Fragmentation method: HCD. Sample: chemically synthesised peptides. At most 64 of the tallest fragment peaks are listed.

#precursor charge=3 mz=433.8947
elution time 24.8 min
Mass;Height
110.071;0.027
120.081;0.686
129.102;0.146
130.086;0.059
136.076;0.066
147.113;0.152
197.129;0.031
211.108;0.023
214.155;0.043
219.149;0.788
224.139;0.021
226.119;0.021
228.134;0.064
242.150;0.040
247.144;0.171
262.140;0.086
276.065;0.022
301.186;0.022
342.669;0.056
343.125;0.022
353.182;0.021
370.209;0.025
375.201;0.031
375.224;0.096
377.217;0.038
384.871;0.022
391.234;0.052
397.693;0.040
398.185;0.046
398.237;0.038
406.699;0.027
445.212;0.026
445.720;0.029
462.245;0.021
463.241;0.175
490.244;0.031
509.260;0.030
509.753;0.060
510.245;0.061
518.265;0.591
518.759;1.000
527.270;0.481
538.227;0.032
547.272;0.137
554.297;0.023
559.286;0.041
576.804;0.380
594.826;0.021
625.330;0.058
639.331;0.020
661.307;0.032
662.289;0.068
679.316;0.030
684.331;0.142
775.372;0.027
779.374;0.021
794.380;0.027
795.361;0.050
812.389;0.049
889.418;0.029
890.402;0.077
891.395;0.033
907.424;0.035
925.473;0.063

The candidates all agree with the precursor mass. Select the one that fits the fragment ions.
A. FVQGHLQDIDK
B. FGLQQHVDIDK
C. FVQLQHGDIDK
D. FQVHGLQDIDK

Pick C, FVQLQHGDIDK. The b and y ion matches total 10 for A, 5 for B, 14 for C and 8 for D.

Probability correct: 0.99
Assignments: {"147.11": "y1", "262.14": "y2", "375.22": "y3", "547.27": "y5", "684.33": "y6", "342.67": "y6++", "812.39": "y7", "406.70": "y7++", "925.47": "y8", "463.24": "y8++", "527.27": "y9++", "576.80": "y10++", "384.87": "y10+++", "247.14": "b2", "375.20": "b3", "129.10": "y1-H2O", "130.09": "y1-NH3", "794.38": "y7-H2O", "795.36": "y7-NH3", "397.69": "y7-H2O++", "398.19": "y7-NH3++", "518.27": "y9-H2O++", "518.76": "y9-NH3++", "219.15": "a2", "214.16": "internal QL-CO", "228.13": "internal VQ", "242.15": "internal QL", "370.21": "internal QLQ", "110.07": "imm. H", "120.08": "imm. F"}